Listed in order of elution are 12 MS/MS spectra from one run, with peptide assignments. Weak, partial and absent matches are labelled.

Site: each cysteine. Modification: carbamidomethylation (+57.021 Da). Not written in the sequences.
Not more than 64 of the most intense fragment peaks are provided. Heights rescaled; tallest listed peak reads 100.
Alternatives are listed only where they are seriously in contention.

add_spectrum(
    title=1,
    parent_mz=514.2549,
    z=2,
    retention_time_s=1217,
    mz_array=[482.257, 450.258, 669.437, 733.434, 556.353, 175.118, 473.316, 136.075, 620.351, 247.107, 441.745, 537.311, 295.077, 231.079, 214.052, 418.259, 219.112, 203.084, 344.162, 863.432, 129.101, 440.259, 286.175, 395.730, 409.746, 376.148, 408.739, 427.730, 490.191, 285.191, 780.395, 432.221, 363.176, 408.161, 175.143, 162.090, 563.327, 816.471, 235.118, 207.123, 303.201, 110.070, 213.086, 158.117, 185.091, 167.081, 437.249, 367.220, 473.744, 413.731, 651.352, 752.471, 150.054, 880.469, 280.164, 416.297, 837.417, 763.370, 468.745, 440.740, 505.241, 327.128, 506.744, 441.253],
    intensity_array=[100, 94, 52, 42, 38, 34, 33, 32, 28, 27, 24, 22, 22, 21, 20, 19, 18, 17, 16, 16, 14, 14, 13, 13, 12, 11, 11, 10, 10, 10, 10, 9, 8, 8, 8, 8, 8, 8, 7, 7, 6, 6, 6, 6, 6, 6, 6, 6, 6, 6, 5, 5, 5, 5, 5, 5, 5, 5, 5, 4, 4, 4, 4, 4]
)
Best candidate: no reliable match

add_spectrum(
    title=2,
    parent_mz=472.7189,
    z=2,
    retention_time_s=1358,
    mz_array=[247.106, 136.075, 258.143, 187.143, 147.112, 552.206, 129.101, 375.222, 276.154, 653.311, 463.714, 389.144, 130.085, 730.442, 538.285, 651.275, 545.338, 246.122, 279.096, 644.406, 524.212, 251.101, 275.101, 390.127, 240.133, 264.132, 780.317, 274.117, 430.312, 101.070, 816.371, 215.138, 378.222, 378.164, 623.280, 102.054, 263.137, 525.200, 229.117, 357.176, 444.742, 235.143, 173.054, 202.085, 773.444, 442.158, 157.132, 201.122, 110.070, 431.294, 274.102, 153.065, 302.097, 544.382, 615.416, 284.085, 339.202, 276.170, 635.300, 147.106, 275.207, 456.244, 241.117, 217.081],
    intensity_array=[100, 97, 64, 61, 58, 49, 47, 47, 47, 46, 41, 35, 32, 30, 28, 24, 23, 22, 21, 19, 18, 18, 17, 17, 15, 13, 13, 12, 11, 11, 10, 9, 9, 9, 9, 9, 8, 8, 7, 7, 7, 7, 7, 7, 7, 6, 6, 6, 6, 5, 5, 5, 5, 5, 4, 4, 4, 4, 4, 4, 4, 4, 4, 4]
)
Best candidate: QYDYVEK (99%)
Chemical formula: C43H61N9O15
Mass error: -5.8 ppm
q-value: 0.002
Ions assigned:
y1 147.112
y2 276.154
y3 375.222
y4 538.285
y5 653.311
y6 816.371
y1-H2O 129.101
y1-NH3 130.085
y2-H2O 258.143
y5-H2O 635.300
b2-H2O 274.117
b2-NH3 275.101
b3-H2O 389.144
b3-NH3 390.127
b4-H2O 552.206
b5-H2O 651.275
b6-H2O 780.317
a1 101.070
a2 264.132
p-H2O++ 463.714
internal-VE-CO 201.122
internal-VE 229.117
internal-YV-CO 235.143
internal-YD-CO 251.101
internal-YV 263.137
internal-YD 279.096
internal-DYV 378.164
internal-YDY 442.158
Imm-E 102.054
Imm-Y 136.075
Likely co-fragmented peptide: TIDAIGVKK/2 at m/z 472.79, with b2 215.138, y2 275.207, y4 431.294, y5 544.382, y6 615.416, y7 730.442

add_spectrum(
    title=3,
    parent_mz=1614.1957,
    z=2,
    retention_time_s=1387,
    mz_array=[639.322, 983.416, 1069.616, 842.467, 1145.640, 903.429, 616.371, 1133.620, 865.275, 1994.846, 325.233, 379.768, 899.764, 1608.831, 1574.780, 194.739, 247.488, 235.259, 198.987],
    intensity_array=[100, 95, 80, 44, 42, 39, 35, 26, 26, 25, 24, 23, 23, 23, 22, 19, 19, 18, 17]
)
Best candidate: unassigned

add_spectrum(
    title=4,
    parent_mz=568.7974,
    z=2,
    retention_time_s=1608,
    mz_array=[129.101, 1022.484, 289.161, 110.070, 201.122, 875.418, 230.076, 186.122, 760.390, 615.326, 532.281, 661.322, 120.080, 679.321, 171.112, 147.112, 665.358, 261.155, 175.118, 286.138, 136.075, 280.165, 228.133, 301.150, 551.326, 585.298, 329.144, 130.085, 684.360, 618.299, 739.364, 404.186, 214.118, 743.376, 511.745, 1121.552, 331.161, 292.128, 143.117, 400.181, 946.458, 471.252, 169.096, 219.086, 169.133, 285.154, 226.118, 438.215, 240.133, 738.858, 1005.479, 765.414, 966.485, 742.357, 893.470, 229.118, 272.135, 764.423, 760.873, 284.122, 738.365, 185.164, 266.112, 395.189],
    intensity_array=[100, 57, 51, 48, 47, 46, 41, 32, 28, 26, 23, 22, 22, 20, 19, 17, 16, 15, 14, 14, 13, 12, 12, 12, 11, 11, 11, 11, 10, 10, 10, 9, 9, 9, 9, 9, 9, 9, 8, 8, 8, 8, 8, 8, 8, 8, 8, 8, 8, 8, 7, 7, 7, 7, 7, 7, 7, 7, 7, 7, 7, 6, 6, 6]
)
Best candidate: IGSDVYQINK (85%)
Chemical formula: C50H81N13O17
Mass error: -6.2 ppm
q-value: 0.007
Ions assigned:
y1 147.112
y2 261.155
y5 665.358
y6 764.423
y8 966.485
b2 171.112
y1-H2O 129.101
y1-NH3 130.085
b3-H2O 240.133
a2 143.117
Imm-Y 136.075

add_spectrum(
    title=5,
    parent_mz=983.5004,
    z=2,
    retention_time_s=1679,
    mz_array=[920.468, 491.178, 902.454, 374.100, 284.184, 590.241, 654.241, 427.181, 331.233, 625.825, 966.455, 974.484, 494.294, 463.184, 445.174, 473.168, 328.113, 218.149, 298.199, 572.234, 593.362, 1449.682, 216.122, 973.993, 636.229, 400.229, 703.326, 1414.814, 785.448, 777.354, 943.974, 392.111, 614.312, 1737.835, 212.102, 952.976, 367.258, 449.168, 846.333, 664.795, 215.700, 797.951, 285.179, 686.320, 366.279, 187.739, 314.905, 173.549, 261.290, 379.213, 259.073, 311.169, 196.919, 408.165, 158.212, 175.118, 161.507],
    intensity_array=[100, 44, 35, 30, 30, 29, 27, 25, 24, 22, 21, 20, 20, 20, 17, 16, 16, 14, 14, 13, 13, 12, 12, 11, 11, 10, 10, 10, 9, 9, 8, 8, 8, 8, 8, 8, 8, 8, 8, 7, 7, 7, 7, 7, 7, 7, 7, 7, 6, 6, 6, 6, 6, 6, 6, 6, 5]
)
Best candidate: no peptide assigned

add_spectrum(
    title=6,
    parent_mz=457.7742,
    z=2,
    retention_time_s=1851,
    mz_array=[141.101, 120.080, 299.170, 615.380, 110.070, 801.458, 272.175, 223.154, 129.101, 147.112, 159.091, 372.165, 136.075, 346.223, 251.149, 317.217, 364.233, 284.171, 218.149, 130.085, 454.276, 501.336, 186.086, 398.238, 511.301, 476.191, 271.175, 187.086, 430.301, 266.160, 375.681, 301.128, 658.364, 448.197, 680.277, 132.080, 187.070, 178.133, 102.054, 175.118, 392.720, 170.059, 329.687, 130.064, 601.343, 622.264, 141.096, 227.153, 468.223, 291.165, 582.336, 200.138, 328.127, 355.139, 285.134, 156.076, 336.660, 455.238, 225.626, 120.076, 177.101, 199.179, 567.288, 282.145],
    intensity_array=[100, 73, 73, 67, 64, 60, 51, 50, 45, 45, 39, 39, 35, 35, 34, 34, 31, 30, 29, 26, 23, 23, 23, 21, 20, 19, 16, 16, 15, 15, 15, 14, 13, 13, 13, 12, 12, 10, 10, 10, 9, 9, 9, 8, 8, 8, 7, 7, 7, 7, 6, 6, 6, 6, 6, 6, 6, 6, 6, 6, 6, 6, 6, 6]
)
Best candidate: IWNALVAK (99%)
Chemical formula: C44H71N11O10
Mass error: -5.1 ppm
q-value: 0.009
Ions assigned:
y1 147.112
y2 218.149
y3 317.217
y4 430.301
y5 501.336
y6 615.380
y7 801.458
y1-H2O 129.101
y1-NH3 130.085
y2-H2O 200.138
y7-NH3++ 392.720
b4-NH3 468.223
a2 272.175
internal-NAL 299.170
internal-WNA 372.165
internal-NALV 398.238
Imm-W 159.091

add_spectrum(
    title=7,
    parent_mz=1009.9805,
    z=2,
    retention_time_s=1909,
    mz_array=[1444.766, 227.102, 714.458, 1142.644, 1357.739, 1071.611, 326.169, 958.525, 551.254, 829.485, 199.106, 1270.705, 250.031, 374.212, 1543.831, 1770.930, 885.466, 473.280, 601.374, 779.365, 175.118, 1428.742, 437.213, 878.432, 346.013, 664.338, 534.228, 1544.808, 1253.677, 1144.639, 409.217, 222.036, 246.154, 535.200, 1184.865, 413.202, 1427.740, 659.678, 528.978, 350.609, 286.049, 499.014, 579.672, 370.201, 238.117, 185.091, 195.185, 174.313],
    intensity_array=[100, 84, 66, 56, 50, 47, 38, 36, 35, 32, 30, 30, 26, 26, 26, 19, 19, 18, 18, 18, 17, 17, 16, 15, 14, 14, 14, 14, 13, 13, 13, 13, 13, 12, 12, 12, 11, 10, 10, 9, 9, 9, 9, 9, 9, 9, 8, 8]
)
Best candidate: unassigned

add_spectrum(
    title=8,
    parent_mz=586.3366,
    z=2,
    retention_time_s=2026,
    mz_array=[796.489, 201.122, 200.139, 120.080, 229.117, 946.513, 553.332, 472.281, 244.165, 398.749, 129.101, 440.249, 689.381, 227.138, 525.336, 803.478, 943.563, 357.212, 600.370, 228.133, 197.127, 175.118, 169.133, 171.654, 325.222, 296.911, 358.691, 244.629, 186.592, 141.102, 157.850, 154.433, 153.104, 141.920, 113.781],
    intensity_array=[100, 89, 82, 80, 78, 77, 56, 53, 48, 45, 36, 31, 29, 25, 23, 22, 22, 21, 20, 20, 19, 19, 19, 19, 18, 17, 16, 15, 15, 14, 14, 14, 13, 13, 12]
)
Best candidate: DLFPVKDIPK (90%)
Chemical formula: C56H90N12O15
Mass error: -5.3 ppm
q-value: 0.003
Ions assigned:
y2 244.165
y5 600.370
y7 796.489
y7++ 398.749
y8 943.563
b2 229.117
y1-H2O 129.101
y2-NH3 227.138
a2 201.122
internal-PV-CO 169.133
internal-PV 197.127
internal-PVK 325.222
internal-KDI 357.212
internal-PVKD 440.249
internal-PVKDI 553.332
Imm-F 120.080

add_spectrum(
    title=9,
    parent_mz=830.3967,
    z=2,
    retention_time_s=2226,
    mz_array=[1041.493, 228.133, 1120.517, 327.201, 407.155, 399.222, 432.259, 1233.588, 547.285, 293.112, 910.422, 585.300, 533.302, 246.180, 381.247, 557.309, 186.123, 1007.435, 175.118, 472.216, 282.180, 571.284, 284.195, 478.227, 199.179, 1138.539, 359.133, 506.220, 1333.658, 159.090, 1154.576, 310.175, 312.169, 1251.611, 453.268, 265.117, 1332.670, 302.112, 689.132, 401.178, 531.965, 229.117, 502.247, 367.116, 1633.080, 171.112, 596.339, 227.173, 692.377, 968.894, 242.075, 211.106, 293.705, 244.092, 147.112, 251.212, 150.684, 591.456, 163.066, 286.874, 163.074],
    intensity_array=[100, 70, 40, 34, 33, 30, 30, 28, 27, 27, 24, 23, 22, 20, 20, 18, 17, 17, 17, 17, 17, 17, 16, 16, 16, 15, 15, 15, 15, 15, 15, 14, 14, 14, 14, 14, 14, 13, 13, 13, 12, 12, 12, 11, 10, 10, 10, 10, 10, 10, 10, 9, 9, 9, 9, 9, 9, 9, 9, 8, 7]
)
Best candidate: YENVIPTINDYYR (70%)
Ions assigned:
y1 175.118
y8 1041.493
y9 1154.576
b2 293.112
b3 407.155
b4 506.220
a2 265.117
a4 478.227

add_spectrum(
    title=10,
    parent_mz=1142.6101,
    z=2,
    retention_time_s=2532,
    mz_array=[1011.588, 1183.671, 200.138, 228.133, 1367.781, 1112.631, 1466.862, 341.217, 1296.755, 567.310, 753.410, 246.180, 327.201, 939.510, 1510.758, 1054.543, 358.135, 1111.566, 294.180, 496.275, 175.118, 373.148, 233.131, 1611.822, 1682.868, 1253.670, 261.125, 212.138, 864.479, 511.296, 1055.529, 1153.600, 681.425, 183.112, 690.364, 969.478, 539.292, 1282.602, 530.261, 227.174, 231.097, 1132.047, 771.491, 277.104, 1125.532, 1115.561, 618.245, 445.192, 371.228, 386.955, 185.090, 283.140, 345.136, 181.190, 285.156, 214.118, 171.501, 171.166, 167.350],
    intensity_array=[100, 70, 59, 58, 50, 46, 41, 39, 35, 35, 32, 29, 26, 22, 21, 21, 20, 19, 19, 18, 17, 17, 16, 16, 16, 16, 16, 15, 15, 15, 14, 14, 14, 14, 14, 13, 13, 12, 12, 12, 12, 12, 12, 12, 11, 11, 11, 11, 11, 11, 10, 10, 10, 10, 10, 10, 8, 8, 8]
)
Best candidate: M(+15.99)INQDSIVALATPSGAGAIAVIR (90%)
Chemical formula: C98H170N28O32S
Mass error: -8.8 ppm
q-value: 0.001
Ions assigned:
y1 175.118
y11 1011.588
y12 1112.631
y13 1183.671
y14 1296.755
y15 1367.781
y16 1466.862
b2 261.125
b5 618.245
a2 233.131
internal-NQD 358.135
internal-SIVA 371.228

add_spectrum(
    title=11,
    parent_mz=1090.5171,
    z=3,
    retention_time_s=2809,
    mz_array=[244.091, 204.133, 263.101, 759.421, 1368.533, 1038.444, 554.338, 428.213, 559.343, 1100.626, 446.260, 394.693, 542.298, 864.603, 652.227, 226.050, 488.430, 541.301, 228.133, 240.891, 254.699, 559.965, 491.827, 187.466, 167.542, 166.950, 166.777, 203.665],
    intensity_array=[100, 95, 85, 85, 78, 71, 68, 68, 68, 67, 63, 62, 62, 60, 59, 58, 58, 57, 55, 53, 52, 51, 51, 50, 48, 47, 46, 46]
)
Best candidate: FDSIDSKEDDSEFLVDQAEINLAEIEIGK (60%)
Ions assigned:
y2 204.133
y4 446.260
y5 559.343
y7 759.421
b2 263.101
b12 1368.533
internal-AEIN 428.213

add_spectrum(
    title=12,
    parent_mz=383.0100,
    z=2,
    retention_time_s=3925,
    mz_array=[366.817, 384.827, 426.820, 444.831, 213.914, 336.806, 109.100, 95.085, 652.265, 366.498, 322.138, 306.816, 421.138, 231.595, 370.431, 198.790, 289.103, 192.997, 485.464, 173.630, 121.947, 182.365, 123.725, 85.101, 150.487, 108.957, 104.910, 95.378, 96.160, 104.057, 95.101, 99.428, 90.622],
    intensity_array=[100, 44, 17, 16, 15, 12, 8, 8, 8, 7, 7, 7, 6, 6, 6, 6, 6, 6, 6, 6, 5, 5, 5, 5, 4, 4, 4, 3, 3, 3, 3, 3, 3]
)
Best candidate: none found

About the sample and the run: The sample is from Flavobacterium johnsoniae UW101. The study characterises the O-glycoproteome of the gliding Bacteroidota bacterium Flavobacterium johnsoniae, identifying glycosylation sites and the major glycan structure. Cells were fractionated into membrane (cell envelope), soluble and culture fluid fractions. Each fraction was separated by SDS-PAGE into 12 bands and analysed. Recorded for this sample: strain: UW101; material: soluble fraction; extract: SDS-PAGE gel bands, trypsin digest. enzyme=trypsin. Mass spectrometer used: Orbitrap Fusion Lumos.